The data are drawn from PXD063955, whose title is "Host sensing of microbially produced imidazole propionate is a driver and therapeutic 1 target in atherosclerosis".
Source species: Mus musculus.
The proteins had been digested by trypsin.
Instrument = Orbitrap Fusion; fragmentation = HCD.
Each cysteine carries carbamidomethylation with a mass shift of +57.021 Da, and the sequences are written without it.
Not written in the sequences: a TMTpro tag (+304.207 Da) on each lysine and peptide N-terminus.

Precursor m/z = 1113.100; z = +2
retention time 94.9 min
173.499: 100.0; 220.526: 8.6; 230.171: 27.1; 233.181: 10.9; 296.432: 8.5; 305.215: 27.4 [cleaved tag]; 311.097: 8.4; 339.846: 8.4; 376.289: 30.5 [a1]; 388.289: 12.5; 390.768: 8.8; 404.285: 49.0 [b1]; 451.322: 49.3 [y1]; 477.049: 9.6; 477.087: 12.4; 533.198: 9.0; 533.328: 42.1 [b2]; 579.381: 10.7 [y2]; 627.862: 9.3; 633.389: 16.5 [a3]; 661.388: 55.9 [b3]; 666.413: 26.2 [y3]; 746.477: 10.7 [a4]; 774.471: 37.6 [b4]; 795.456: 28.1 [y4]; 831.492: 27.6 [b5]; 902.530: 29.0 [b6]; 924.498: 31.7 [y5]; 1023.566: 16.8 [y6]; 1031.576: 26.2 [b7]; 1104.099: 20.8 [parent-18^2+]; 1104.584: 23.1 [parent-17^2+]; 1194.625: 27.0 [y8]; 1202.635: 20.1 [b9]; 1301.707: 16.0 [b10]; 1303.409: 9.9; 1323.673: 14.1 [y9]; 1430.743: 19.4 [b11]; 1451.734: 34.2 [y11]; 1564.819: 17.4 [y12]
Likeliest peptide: VEQLGAEGNVEESQK
Conf.: 99%
Elemental formula: C82[13C]14H159N21[15N]4O34
Share of listed intensity explained: 74%
Bond coverage: 13 of 14
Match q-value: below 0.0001
Taxon: Mus musculus
Observed mass: 2224.185 Da
Residues the ladder does not order: G8-N9